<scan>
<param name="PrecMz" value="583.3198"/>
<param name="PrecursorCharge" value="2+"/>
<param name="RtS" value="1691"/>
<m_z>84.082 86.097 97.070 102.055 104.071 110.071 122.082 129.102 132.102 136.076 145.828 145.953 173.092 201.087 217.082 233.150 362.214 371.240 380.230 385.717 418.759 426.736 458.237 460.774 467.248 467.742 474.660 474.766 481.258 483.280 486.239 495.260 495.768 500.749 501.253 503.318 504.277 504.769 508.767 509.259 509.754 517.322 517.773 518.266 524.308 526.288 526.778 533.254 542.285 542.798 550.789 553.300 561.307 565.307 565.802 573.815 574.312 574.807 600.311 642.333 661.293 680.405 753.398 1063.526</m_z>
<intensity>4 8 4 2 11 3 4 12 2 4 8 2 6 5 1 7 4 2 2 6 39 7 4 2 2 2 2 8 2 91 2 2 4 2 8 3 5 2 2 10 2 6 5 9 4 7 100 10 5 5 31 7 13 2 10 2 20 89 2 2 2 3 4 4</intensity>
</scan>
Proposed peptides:
- AEERRKYTL	99%
Mods: none | Chemical formula: C50H84N16O16 | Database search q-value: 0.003 | Protein: Microfibrillar-associated protein 1 (MFAP1, P55081) | Protein positions: 233-241 | Protein's organism: Homo sapiens | Residues whose order the peaks leave open: A1-E2
Peak labels:
y1 132.102
y2 233.150
y4 524.308
y5 680.405
y6++ 418.759
y7++ 483.280
b2 201.087
b5 642.333
b6++ 385.717
b7++ 467.248
b8++ 517.773
y7-NH3++ 474.766
b6-NH3 753.398
b8-H2O++ 508.767
b8-NH3++ 509.259
a2 173.092
prec-H2O++ 574.312
prec-NH3++ 574.807
K-NH3 immonium 84.082
L/I immonium 86.097
E immonium 102.055
Y immonium 136.076

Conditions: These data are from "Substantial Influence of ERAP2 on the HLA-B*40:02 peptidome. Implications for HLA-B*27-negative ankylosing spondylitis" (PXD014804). The sample under study is from Homo sapiens. Note that the peptides were measured with no protease digestion. Spectra were acquired by HCD fragmentation; the instrument was Q Exactive.